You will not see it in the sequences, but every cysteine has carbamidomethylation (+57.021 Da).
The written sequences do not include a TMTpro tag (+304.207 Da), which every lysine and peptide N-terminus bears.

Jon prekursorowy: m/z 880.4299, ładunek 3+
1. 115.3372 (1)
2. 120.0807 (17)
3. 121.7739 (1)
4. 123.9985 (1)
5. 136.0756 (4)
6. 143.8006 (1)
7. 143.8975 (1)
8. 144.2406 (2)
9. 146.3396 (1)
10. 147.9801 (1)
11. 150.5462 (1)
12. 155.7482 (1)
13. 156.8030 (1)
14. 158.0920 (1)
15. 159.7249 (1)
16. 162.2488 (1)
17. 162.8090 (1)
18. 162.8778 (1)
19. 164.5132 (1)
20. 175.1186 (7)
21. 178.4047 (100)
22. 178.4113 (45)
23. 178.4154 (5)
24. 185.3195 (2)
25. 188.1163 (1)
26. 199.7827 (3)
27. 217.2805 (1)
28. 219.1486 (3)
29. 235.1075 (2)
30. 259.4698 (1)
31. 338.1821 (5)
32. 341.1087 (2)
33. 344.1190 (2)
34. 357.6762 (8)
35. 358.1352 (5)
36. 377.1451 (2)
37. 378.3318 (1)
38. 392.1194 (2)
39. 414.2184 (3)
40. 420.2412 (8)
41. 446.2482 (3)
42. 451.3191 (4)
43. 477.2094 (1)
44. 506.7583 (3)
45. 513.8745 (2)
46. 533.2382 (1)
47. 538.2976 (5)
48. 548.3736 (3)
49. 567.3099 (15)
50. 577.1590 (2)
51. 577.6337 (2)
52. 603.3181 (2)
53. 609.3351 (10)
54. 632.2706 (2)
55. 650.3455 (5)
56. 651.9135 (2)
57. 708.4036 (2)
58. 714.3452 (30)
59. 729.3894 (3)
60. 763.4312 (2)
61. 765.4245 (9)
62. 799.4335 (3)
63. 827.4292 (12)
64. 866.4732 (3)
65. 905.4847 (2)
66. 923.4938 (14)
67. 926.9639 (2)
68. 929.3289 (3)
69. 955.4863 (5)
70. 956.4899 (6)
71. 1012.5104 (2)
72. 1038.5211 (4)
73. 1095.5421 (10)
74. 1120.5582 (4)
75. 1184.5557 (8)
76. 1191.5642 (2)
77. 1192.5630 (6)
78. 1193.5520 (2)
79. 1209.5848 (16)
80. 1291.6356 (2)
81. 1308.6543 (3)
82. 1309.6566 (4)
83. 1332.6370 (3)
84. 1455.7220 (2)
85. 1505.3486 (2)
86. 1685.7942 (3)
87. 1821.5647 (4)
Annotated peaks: 175.12 y1 +R; 338.18 y2 +Y; 538.30 y4 +SI; 609.34 y5 +A; 708.40 y6 +V; 765.42 y7 +G; 866.47 y8 +T; 923.49 y9 +G; 1038.52 y10 +D; 1095.54 y11 +G; 1209.58 y12 +N; 1308.65 y13 +V; 1455.72 y14 +F; 420.24 b1 +D; 567.31 b2 +F; 714.35 b3 +M[Oxidation]; 827.43 b4 +I; 955.49 b5 +Q; 1012.51 b6 +G; 1184.56 b8 +GD; 158.09 y1-17; 905.48 y9-18; 1191.56 y12-18; 1192.56 y12-17; 1291.64 y13-17; 650.35 b3-64; 763.43 b4-64; 1120.56 b8-64; 799.43 a4; 344.12 int. NGDG; 358.14 int. QGGD; 377.15 int. GGDF; 120.08 imm. F; 136.08 imm. Y; 956.49 b5 13C; 1309.66 y13 13C
Putative IDs:
#1 DFM[Oxidation]IQGGDFVNGDGTGVASIYR - 0.99
Mods: oxidation on M3 | Molecular formula: C109[13C]7H176N28[15N]2O38S | Theoretical neutral mass: 2638.2658 Da | Matched intensity: 49% | Bond coverage: 19 of 21 | From protein: Peptidyl-prolyl cis-trans isomerase H (PPIH, O43447) | Location: 71-92 | Organism: Homo sapiens | Order taken from the database: G7-D8, S19-I20

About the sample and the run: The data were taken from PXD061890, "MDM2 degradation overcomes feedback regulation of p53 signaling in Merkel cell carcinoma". This sample is of Homo sapiens origin. Enzyme used for proteolysis: trypsin. Fragmentation by HCD; spectra measured on Orbitrap Fusion Lumos.